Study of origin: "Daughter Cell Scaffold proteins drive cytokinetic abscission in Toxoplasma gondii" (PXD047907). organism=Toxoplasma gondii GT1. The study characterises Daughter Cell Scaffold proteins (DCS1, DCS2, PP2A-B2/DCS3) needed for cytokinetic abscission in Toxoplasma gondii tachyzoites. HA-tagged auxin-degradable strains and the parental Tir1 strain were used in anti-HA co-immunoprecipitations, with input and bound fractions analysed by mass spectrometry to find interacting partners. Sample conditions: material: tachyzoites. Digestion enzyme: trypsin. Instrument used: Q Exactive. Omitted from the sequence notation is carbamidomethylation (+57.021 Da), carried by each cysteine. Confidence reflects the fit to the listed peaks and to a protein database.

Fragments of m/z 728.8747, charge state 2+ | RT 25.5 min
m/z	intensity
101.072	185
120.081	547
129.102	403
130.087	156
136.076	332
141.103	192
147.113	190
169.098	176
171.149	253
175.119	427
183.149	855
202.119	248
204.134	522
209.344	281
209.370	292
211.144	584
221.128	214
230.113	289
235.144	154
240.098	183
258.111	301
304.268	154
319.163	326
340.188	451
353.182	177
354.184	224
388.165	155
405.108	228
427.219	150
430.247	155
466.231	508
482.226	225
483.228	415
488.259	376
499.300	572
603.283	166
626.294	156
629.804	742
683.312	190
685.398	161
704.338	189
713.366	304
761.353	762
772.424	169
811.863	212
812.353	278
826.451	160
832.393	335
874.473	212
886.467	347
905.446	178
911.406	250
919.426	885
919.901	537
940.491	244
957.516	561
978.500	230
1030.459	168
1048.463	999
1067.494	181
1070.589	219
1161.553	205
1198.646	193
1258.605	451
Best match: VVPLESAGTDAGGQR
Confidence in the match: confident
Mods: none
Monoisotopic mass: 1455.7318 Da
Share of listed intensity explained: 34%
Cleavages seen: 10 of 14
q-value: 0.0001
Protein: KH domain protein (TGGT1_320080, S7UK98)
Species: Toxoplasma gondii
Interpreted peaks: 175.119 = y1; 488.259 = y5; 603.283 = y6; 704.338 = y7; 761.353 = y8; 832.393 = y9; 919.426 = y10; 1048.463 = y11; 1161.553 = y12; 1258.605 = y13; 629.804 = y13++; 1030.459 = y11-H2O; 171.149 = a2; 230.113 = internal AGT; 340.188 = internal PLE; 427.219 = internal PLES; 101.072 = Q immonium